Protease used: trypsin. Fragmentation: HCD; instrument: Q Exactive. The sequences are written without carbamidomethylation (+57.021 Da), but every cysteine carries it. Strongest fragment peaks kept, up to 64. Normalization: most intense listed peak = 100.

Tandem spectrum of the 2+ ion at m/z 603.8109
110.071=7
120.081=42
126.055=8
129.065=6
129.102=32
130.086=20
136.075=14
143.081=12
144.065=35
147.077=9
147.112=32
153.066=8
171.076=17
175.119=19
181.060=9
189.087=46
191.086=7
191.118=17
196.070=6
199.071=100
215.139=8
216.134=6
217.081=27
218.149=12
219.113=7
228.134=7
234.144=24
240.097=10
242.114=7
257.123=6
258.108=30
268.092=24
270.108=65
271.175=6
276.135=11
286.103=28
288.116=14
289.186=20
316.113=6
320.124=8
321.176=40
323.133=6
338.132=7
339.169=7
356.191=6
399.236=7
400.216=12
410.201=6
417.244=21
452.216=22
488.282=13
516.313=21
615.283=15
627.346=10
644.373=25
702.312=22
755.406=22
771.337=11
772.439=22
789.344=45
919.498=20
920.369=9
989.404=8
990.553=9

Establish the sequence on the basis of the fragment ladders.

For precursor m/z 603.8109 and charge 2+: neutral mass 1205.607 Da.

y ions, from the C-terminus, starting at water plus a proton (19.018):
y1 147.112: +128.094 = K
y2 218.149: +71.037 = A
y3 289.186: +71.037 = A
y4 417.244: +128.058 = Q
y5 516.313: +99.069 = V
y6 644.373: +128.060 = Q
y8 919.498: +275.125 = a gap that fits F + Q, or K + M(+15.99) (order open)
The whole peptide (MH+) lies 287.12 above the last y ion, matching a gap that fits T + W (order open)

From a start of one proton (1.007), the b ions read from the N-terminal end:
b2 217.081: +216.074 = a gap that fits D + T, or E + S (order open)
b3 288.116: +71.035 = A

Putting the steps together: <gap 216.074>A<gap 275.125>QVQAAK. This is not a full sequence.

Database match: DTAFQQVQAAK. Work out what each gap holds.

216.074 Da is DT, whose residues add up to 216.075.
275.125 Da is FQ, whose residues add up to 275.127.
The peptide's calculated mass is 1205.604 Da.

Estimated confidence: near certain
Fragment ions:
  120.081 Imm-F
  129.102 y1-H2O
  130.086 y1-NH3
  143.081 internal AA
  147.112 y1
  189.087 a2
  191.118 internal AF-CO
  199.071 b2-H2O
  217.081 b2
  218.149 y2
  219.113 internal AF
  228.134 internal QV
  257.123 internal QQ
  270.108 b3-H2O
  271.175 y3-H2O
  276.135 internal FQ
  288.116 b3
  289.186 y3
  356.191 internal QQV
  399.236 y4-H2O
  400.216 y4-NH3
  417.244 y4
  516.313 y5
  627.346 y6-NH3
  644.373 y6
  755.406 y7-NH3
  919.498 y8